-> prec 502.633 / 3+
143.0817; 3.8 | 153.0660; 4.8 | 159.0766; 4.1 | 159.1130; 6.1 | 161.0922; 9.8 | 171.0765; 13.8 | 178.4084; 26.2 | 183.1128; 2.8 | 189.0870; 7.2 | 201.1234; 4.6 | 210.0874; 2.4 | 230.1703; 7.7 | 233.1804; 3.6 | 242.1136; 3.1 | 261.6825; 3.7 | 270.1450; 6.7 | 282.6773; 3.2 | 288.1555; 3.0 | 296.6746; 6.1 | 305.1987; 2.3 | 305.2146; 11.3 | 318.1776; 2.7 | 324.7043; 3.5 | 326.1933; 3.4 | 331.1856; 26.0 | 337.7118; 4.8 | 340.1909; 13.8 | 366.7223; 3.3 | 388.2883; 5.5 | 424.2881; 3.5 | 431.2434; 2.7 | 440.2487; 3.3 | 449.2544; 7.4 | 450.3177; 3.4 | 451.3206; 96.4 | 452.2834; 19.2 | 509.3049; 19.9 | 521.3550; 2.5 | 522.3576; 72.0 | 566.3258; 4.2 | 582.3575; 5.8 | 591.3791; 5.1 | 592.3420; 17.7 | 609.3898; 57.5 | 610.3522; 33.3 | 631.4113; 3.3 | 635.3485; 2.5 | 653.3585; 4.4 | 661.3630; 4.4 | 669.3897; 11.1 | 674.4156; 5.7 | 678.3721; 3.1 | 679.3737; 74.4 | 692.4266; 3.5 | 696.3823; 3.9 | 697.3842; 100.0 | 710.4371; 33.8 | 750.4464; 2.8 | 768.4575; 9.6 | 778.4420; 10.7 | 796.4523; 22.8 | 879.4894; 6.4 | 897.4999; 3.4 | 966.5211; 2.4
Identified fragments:
451.3206: y1
522.3576: y2
261.6825: y2++
609.3898: y3
305.1987: y3++
710.4371: y4
452.2834: b1
509.3049: b2
610.3522: b3
697.3842: b4
796.4523: b5
897.4999: b6
591.3791: y3-H2O
692.4266: y4-H2O
592.3420: b3-H2O
679.3737: b4-H2O
778.4420: b5-H2O
879.4894: b6-H2O
966.5211: b7-H2O
424.2881: a1
582.3575: a3
669.3897: a4
768.4575: a5
159.0766: internal-GT
161.0922: internal-TS-CO
171.0765: internal-TS-H2O
183.1128: internal-VT-H2O
189.0870: internal-TS
201.1234: internal-VT
270.1450: internal-TSV-H2O
288.1555: internal-TSV
305.2146: tag ion
Likeliest peptide: [TMTpro]-FGTSVTSAK[TMTpro]
P(correct): 99%
Lower-ranked matches: none found
Elemental formula: C55[13C]14H114N12[15N]4O20
Share of listed intensity explained: 79%
Cleavages seen: 8 of 8
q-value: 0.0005
From protein: Serine hydrolase BPHL (BPHL, Q86WA6)
Protein positions: 35-43
Measured neutral mass: 1504.877 Da

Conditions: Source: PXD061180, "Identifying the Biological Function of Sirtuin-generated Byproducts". Origin (species): Homo sapiens. Cleaved with trypsin. Mass spectrometer Orbitrap Fusion Lumos, fragmentation HCD.